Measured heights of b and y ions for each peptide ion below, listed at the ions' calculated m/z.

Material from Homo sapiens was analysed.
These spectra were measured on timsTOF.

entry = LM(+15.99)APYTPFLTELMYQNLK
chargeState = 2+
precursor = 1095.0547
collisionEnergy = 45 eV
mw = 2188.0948
261.13 / 57 <b2>
332.16 / 49 <b3>
374.24 / 39 <y3>
502.30 / 48 <y4>
592.28 / 19 <b5>
665.36 / 63 <y5>
693.33 / 100 <b6>
796.40 / 39 <y6>
909.49 / 40 <y7>
937.45 / 46 <b8>
1038.53 / 44 <y8>
1139.58 / 18 <y9>
1151.58 / 55 <b10>
1252.66 / 61 <y10>
1280.62 / 28 <b11>
1393.71 / 28 <b12>
1496.78 / 19 <y12>
1524.75 / 22 <b13>
//

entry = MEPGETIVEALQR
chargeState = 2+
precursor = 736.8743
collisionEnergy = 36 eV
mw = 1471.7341
261.09 / 52 <b2>
303.18 / 84 <y2>
415.16 / 42 <b4>
416.26 / 27 <y3>
487.30 / 52 <y4>
544.21 / 59 <b5>
616.34 / 100 <y5>
645.25 / 63 <b6>
715.41 / 78 <y6>
828.49 / 54 <y7>
929.54 / 38 <y8>
986.45 / 74 <b9>
1057.49 / 45 <b10>
1058.58 / 52 <y9>
1115.61 / 57 <y10>
1170.57 / 55 <b11>
1212.66 / 33 <y11>
1341.70 / 27 <y12>
//

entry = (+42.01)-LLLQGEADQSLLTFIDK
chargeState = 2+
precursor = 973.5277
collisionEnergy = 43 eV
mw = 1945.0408
262.14 / 44 <y2>
375.22 / 100 <y3>
382.27 / 25 <b3>
510.33 / 35 <b4>
522.29 / 44 <y4>
567.35 / 19 <b5>
623.34 / 55 <y5>
696.39 / 42 <b6>
736.42 / 16 <y6>
767.43 / 53 <b7>
936.54 / 19 <y8>
1010.52 / 51 <b9>
1064.60 / 39 <y9>
1179.63 / 13 <y10>
1210.63 / 30 <b11>
1250.66 / 59 <y11>
1323.72 / 25 <b12>
1424.76 / 32 <b13>
1436.73 / 38 <y13>
1571.83 / 10 <b14>
1684.92 / 61 <b15>
//

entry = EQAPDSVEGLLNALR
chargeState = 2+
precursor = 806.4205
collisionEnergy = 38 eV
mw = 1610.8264
258.11 / 43 <b2>
288.20 / 42 <y2>
329.15 / 83 <b3>
359.24 / 71 <y3>
473.28 / 13 <y4>
541.23 / 26 <b5>
586.37 / 89 <y5>
628.26 / 16 <b6>
699.45 / 25 <y6>
727.33 / 41 <b7>
756.47 / 100 <y7>
856.37 / 63 <b8>
885.52 / 76 <y8>
913.39 / 22 <b9>
984.58 / 31 <y9>
1026.47 / 29 <b10>
1071.62 / 29 <y10>
1139.56 / 27 <b11>
1186.64 / 40 <y11>
1283.70 / 100 <y12>
1324.64 / 18 <b13>
1354.73 / 13 <y13>
1437.72 / 28 <b14>
//

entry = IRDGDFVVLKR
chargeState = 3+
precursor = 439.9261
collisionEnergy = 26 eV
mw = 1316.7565
303.21 / 32 <y2>
416.30 / 56 <y3>
438.77 / 61 <y7²⁺>
442.24 / 74 <b4>
515.37 / 100 <y4>
557.27 / 53 <b5>
602.84 / 71 <y10²⁺>
614.43 / 25 <y5>
704.34 / 50 <b6>
803.40 / 25 <b7>
902.47 / 25 <b8>
//

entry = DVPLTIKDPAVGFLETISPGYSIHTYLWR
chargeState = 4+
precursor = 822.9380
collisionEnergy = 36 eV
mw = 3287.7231
361.20 / 36 <y2>
474.28 / 36 <y3>
525.80 / 56 <b10²⁺>
526.29 / 43 <b5>
575.33 / 53 <b11²⁺>
603.84 / 52 <b12²⁺>
639.37 / 48 <b6>
648.33 / 28 <y10²⁺>
677.37 / 28 <b13²⁺>
696.86 / 100 <y11²⁺>
733.92 / 30 <b14²⁺>
738.39 / 12 <y5>
740.37 / 30 <y12²⁺>
796.91 / 52 <y13²⁺>
798.44 / 44 <b15²⁺>
847.44 / 68 <y14²⁺>
848.96 / 47 <b16²⁺>
875.45 / 14 <y6>
882.49 / 31 <b8>
911.96 / 43 <y15²⁺>
949.02 / 19 <b18²⁺>
968.50 / 42 <y16²⁺>
1042.04 / 25 <y17²⁺>
1050.58 / 13 <b10>
1070.55 / 38 <y18²⁺>
1075.57 / 39 <y8>
1206.67 / 63 <b12>
1295.65 / 37 <y10>
1353.74 / 20 <b13>
//